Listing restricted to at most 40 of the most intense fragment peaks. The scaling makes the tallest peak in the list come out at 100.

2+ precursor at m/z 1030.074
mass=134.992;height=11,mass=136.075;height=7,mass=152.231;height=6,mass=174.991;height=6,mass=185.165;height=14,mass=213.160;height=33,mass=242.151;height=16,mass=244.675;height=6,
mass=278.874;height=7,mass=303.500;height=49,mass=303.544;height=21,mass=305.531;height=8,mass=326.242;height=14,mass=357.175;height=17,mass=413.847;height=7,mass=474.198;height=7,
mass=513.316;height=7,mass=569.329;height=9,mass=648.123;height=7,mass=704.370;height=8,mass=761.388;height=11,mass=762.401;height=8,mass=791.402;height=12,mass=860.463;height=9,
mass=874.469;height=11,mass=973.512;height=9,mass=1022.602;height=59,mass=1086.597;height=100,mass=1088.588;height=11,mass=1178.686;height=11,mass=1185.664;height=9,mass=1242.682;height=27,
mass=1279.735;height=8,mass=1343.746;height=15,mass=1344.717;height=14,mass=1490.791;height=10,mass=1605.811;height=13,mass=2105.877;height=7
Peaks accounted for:
y(7)	791.402
y(10) +PVV	1086.597
y(11) +V	1185.664
y(12) +G	1242.682
y(13) +T	1343.746
y(14) +F	1490.791
y(15) +D	1605.811
y(18)²⁺ +VLQ	973.512
b(2) +IV	213.160
b(3) +L	326.242
b(5) +QD	569.329
b(8) +FTG	874.469
y(5)-CH4SO	513.316
y(10)-CH4SO	1022.602
y(12)-CH4SO	1178.686
y(13)-CH4SO	1279.735
a(2)	185.165
int. LQ	242.151
int. LQD	357.175
Assignment: IVLQDFTGVPVVVDLAAM[Oxidation]R (99%)
Mods: oxidation on M18
Formula: C93H155N23O27S
Monoisotopic mass: 2058.1183 Da
Share of listed intensity explained: 65%
Bond coverage: 10 of 18
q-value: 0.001

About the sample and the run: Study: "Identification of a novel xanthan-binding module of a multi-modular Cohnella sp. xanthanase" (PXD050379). Sample species: Cohnella sp. The sample: strain: 56 VKM B-36720; genome: JAZDQE000000000; material: culture supernatant (secretome); extract: in-gel tryptic digest. Proteolytic enzyme: trypsin. Note that the data were acquired on Q Exactive HF with HCD fragmentation.